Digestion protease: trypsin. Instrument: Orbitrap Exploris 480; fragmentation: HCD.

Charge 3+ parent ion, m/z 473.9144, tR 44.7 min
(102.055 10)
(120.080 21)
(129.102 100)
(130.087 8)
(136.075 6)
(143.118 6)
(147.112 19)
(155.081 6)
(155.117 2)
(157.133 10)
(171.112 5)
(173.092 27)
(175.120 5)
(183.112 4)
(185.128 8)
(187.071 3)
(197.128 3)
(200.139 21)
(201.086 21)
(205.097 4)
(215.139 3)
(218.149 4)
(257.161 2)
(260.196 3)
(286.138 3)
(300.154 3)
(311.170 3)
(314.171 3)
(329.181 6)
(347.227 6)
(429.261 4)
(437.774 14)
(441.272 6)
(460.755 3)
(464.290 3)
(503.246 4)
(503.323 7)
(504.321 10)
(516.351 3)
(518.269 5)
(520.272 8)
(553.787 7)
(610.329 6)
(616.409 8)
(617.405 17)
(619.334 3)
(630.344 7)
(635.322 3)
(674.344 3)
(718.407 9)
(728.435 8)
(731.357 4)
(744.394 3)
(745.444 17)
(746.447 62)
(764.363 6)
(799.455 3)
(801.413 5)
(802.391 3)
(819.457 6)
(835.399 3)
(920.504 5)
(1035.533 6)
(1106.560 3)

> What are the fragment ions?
[(129.102, "y1-H2O+"), (173.092, "a2+"), (201.086, "b2+"), (147.112, "y1+"), (102.055, "immonium E"), (718.407, "y6+"), (130.087, "y1-NH3+"), (553.787, "y10++"), (610.329, "y11++"), (1035.533, "y9+"), (819.457, "y7+"), (518.269, "y9++"), (920.504, "y8+"), (460.755, "y8++"), (300.154, "LAD internal"), (314.171, "b3+"), (516.351, "y4+"), (1106.560, "y10+"), (257.161, "y2-H2O+")]

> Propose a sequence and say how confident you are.
AELADTTSDLKQK
P(correct): 99%